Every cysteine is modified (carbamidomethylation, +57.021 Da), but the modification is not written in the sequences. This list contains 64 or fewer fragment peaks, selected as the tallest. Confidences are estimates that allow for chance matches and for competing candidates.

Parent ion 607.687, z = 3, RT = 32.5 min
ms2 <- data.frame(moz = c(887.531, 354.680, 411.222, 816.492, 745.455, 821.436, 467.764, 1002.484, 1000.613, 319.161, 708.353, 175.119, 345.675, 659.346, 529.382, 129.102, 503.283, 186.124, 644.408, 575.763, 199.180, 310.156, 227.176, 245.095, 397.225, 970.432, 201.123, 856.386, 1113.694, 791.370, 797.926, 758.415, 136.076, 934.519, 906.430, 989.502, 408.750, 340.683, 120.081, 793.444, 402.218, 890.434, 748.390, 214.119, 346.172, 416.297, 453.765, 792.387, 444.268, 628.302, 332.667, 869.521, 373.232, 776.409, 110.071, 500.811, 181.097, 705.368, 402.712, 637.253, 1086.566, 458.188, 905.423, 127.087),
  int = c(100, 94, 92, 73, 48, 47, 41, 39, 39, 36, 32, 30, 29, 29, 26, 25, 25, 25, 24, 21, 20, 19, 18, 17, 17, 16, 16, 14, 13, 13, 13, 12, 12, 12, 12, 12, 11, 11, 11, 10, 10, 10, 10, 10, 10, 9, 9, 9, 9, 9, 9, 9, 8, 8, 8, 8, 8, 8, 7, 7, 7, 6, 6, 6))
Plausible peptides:
1. QRHNTALLAATDLLKR, 99%
Matched intensity: 67%
Bond coverage: 10 of 15
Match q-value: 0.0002
Protein match: Ubiquinone biosynthesis monooxygenase COQ6, mitochondrial (COQ6, Q9Y2Z9)
Location: 417-432
Taxon: Homo sapiens
Observed mass: 1820.039 Da
Residues the ladder does not order: Q1-T5, L14-K15
Fragment ions: 175.12 (y1); 416.30 (y3); 529.38 (y4); 644.41 (y5); 745.46 (y6); 373.23 (y6++); 816.49 (y7); 408.75 (y7++); 887.53 (y8); 444.27 (y8++); 1000.61 (y9); 500.81 (y9++); 1113.69 (y10); 319.16 (b5++); 708.35 (b6); 354.68 (b6++); 821.44 (b7); 411.22 (b7++); 934.52 (b8); 467.76 (b8++); 503.28 (b9++); 869.52 (y8-H2O); 310.16 (b5-H2O++); 345.68 (b6-H2O++); 402.22 (b7-H2O++); 402.71 (b7-NH3++); 793.44 (a7); 199.18 (int LL-CO); 227.18 (int LL); 110.07 (immonium H)

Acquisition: Derived from Homo sapiens. Sample details: material: right atrium biopsy; clinical group: mitral valve regurgitation; fraction: 6. The protease here was trypsin. The mass spectrometer used was Q Exactive, with HCD as the fragmentation method.